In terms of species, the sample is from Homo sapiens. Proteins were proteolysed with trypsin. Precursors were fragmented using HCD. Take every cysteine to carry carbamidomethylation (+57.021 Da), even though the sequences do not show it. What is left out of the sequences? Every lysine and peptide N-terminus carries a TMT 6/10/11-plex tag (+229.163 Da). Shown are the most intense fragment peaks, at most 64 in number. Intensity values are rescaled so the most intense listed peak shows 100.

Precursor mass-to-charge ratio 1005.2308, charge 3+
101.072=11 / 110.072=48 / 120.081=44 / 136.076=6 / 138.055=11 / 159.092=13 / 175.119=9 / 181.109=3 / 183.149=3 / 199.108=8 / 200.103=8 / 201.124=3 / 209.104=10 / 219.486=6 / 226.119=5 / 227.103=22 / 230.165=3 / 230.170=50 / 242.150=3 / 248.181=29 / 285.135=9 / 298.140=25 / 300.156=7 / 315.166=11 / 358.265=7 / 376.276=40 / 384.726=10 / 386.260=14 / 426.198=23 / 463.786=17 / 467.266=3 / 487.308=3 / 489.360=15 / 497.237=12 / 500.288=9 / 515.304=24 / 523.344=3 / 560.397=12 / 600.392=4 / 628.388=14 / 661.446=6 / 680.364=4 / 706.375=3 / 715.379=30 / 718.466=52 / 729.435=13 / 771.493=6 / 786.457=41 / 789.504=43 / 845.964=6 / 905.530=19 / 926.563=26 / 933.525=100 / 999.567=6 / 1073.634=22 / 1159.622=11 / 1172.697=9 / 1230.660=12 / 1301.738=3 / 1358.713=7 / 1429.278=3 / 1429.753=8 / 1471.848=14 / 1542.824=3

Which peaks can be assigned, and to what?
376.276	y1 +K
489.360	y2 +L
560.397	y3 +A
661.446	y4 +T
718.466	y5 +G
789.504	y6 +A
926.563	y7 +H
463.786	y7^2+
1073.634	y8 +F
1172.697	y9 +V
1301.738	y10 +E
1471.848	y12 +GL
386.260	b2 +GV
515.304	b3 +E
628.388	b4 +I
729.435	b5 +T
786.457	b6 +G
933.525	b7 +F
1159.622	b9 +PE
1230.660	b10 +A
1358.713	b11 +Q
1429.753	b12 +A
1542.824	b13 +L
771.493	y6-H2O
358.265	a2
487.308	a3
600.392	a4
905.530	a7
181.109	internal HA-CO
199.108	internal PE-CO
200.103	internal AQ
209.104	internal HA
227.103	internal PE
242.150	internal ALG
285.135	internal FH
298.140	internal PEA
300.156	internal GLE
426.198	internal PEAQ
497.237	internal PEAQA
101.072	immonium Q
110.072	immonium H
120.081	immonium F
230.170	intact tag

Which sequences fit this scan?
GVEITGFPEAQALGLEVFHAGTALK
Match probability: 99%